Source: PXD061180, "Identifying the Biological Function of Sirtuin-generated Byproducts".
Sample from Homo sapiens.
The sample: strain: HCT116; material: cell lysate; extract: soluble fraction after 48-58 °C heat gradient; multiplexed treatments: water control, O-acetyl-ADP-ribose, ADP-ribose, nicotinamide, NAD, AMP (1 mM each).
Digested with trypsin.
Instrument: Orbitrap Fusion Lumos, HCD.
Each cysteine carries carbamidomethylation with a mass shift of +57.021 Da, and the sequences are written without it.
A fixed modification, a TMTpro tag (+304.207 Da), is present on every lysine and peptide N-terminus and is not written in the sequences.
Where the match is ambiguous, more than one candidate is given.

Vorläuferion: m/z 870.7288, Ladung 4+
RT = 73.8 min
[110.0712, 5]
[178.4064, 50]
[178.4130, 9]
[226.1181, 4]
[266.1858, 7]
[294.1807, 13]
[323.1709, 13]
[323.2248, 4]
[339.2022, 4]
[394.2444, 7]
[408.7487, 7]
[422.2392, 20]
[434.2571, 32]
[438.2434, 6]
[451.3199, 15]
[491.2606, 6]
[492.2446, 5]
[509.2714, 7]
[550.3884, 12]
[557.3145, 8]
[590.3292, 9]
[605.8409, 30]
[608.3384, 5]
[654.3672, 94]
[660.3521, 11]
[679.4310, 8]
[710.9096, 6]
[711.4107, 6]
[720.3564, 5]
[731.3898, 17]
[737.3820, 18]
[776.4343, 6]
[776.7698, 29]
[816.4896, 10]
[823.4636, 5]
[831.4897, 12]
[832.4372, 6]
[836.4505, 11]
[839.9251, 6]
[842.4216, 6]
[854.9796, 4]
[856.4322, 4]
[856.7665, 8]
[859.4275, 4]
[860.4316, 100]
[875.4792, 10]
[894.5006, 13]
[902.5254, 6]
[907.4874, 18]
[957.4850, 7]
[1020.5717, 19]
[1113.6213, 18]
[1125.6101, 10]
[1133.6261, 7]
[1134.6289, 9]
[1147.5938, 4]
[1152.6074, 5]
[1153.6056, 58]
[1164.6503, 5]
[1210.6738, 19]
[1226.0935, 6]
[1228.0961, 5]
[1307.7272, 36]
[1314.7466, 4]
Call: EPEAEPPVPPQVSVEVALPPPAEHEVK
How sure: confident
Molecular formula: C146[13C]14H253N33[15N]4O48; Calculated monoisotopic mass: 3478.8845 Da; Precursor error: +0.5 ppm; Explained intensity: 65%; Cleavages seen: 14 of 26; Organism: Homo sapiens; Precursor neutral mass: 3478.886 Da; Order not fixed by the main ion series: P2-E3, P7-V8, P9-A17, P21-E23
What each peak is:
mz,ion
451.3199,y1+
550.3884,y2+
679.4310,y3+
816.4896,y4+
408.7487,y4++
1113.6213,y7+
557.3145,y7++
1210.6738,y8+
605.8409,y8++
1307.7272,y9+
654.3672,y9++
710.9096,y10++
776.4343,y19+++
434.2571,b1+
660.3521,b3+
731.3898,b4+
860.4316,b5+
957.4850,b6+
1153.6056,b8+
842.4216,b5-H2O+
832.4372,a5+
1125.6101,a8+
226.1181,int PQ
294.1807,int PPV
323.1709,int PPQ
422.2392,int VPPQ
492.2446,int PPPAE
509.2714,int PPQVS
608.3384,int PPQVSV
110.0712,Imm-H
711.4107,y10++ isotope